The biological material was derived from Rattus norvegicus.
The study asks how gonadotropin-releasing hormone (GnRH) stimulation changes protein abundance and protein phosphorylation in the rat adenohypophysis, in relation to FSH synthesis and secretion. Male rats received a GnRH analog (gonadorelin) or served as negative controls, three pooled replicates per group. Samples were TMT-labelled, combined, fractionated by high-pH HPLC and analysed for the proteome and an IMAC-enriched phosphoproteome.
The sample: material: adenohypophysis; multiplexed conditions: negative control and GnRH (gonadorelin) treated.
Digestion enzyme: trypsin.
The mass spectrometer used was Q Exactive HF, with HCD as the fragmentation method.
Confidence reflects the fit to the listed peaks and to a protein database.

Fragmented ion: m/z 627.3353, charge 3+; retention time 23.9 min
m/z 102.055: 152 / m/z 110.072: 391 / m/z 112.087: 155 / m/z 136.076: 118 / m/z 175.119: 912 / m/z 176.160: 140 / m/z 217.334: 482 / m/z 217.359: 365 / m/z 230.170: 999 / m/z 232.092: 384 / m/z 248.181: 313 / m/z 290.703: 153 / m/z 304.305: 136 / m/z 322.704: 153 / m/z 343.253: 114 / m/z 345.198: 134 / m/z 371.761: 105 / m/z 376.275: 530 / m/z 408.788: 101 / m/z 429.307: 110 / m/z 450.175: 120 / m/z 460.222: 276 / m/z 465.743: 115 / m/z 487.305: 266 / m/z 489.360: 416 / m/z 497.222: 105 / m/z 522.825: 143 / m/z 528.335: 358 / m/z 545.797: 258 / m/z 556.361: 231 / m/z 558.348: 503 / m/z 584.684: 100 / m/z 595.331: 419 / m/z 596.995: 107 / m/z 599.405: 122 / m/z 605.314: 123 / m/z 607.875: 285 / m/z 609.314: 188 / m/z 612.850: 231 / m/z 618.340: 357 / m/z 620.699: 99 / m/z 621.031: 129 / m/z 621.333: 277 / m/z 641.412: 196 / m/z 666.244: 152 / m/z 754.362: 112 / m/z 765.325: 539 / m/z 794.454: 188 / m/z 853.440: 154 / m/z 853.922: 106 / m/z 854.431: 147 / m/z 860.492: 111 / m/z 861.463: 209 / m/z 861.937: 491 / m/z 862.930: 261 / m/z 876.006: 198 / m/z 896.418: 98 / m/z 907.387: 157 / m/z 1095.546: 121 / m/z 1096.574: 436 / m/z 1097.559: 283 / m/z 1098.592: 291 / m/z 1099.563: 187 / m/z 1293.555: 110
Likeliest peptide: (tmt)-K(tmt)GTVEAAVSEC(cam)DR
Assignment confidence: very high
Not ruled out: none close
Chemical formula: C72[13C]8H136N20[15N]2O27S | Monoisotopic mass: 1878.9875 Da | Error: -1.8 ppm | Bonds covered: 7 of 12 | Observed mass: 1878.984 Da
Ions assigned: [(175.12, "y1"), (450.18, "y3"), (666.24, "y5"), (765.33, "y6"), (907.39, "y8"), (1293.56, "y12"), (487.31, "b5(2+)"), (522.83, "b6(2+)"), (558.35, "b7(2+)"), (607.88, "b8(2+)"), (853.44, "b12(2+)"), (621.33, "p-18(3+)"), (102.06, "immonium E"), (112.09, "immonium R-17"), (230.17, "intact tag")]